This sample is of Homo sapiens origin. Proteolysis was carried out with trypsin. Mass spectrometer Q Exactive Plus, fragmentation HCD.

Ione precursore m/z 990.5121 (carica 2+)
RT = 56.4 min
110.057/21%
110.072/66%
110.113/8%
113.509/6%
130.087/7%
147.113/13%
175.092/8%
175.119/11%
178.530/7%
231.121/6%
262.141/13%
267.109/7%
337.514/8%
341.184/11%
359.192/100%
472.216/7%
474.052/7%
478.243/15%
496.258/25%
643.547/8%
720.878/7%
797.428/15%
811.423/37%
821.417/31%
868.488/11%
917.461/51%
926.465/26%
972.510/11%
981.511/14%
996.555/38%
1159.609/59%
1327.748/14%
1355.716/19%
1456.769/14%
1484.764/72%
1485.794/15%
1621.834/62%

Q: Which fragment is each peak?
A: 147.113 is y1 +K, 262.141 is y2 +D, 359.192 is y3 +P, 496.258 is y4 +H, 821.417 is y7 +PVE, 868.488 is b7, 996.555 is b8 +Q, 1159.609 is b9 +Y, 1355.716 is b11 +PV, 1484.764 is b12 +E, 1621.834 is b13 +H, 811.423 is b13^2, 917.461 is b15^2 +PD, 130.087 is y1-NH3, 341.184 is y3-H2O, 478.243 is y4-H2O, 981.511 is precursor-H2O^2, 267.109 is internal EH, 110.072 is imm(H)

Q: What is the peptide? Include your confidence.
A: RELQELVQYPVEHPDK, 99%